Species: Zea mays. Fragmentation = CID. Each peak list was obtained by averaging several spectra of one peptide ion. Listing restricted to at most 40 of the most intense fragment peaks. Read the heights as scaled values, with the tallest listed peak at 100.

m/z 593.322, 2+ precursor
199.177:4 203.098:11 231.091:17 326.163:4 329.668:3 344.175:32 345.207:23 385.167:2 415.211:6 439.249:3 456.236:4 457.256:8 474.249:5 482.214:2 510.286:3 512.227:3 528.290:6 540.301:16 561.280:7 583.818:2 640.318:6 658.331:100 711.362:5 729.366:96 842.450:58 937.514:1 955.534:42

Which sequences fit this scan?
TELLAPSEPTK (prob. 0.99)

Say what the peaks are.
203.098 a2; 231.091 b2; 326.163 b3-H2O; 329.668 y6++; 344.175 b3; 345.207 y3; 385.167 int APSE; 439.249 b4-H2O; 456.236 y4-H2O; 457.256 b4; 474.249 y4; 510.286 b5-H2O; 512.227 int PSEPT; 528.290 b5; 561.280 y5; 640.318 y6-H2O; 658.331 y6; 711.362 y7-H2O; 729.366 y7; 842.450 y8; 937.514 y9-H2O; 955.534 y9

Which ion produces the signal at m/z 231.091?
The m/z 231.091 peak is b2, meaning the first 2 residues (TE), charge 1+.

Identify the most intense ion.
The ion y6 gives the peak at m/z 658.331; it corresponds to the last 6 residues (PSEPTK), charge 1+.

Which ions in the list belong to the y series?
y3, y4, y5, y6, y7, y8 and y9.